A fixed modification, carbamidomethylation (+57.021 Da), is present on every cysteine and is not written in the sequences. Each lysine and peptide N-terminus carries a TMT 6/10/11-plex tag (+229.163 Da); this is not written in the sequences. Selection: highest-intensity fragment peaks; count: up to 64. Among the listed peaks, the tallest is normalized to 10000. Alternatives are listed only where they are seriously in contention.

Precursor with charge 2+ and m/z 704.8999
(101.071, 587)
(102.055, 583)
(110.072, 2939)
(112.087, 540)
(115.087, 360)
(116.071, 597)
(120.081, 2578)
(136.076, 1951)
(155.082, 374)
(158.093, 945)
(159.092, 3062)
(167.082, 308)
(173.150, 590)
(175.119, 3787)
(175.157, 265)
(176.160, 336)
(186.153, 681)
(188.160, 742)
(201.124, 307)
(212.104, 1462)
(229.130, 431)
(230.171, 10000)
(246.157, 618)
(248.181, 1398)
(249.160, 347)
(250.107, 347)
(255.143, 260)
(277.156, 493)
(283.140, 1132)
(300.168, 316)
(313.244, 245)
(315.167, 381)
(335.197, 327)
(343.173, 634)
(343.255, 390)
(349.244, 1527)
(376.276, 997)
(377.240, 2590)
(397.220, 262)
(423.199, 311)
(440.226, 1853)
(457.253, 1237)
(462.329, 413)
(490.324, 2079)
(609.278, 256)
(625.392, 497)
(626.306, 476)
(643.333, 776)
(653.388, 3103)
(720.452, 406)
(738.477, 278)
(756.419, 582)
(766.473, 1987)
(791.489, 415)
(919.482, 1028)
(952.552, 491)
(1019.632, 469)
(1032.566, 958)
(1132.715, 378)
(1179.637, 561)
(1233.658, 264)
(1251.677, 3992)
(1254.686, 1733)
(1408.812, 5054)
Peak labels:
- y1, 175.119
- y2, 246.157
- y4, 457.253
- y4^2, 229.130
- y5, 643.333
- y6, 756.419
- y7, 919.482
- y8, 1032.566
- b1, 377.240
- b2, 490.324
- b3, 653.388
- b4, 766.473
- b5, 952.552
- y1-NH3, 158.093
- y3-NH3, 343.173
- y4-NH3, 440.226
- y5-NH3, 626.306
- a1, 349.244
- a2, 462.329
- a3, 625.392
- a4, 738.477
- int(PN), 212.104
- int(LY-CO), 249.160
- int(LY), 277.156
- int(PNA), 283.140
- Imm-R-NH3, 112.087
- Imm-F, 120.081
- Imm-Y, 136.076
- Imm-W, 159.092
- tag ion, 230.171
Leading candidate: FLYIWPNAR
Reliability: 99%
Modifications: only the fixed ones; Molecular formula: C67[13C]4H102N15[15N]O14; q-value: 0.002; Protein's organism: Homo sapiens; Measured neutral mass: 1407.785 Da; Residues the ladder does not order: P6-N7

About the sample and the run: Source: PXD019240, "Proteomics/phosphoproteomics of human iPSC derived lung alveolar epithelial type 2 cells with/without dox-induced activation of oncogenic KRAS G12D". Sample origin: Homo sapiens. Conditions of this sample: strain: iPSC line with NKX2-1 GFP and SFTPC tdTomato reporters; material: iPSC-derived alveolar epithelial type 2 cells; genotype: doxycycline-inducible KRAS G12D in AAVS1; extract: whole proteome; tmt mix: doxycycline vs vehicle. Digestion enzyme: trypsin. Mass spectrometer used: Q Exactive HF-X. The peak lists were processed by MaxQuant, which moves fragments of known charge to their 1+ m/z.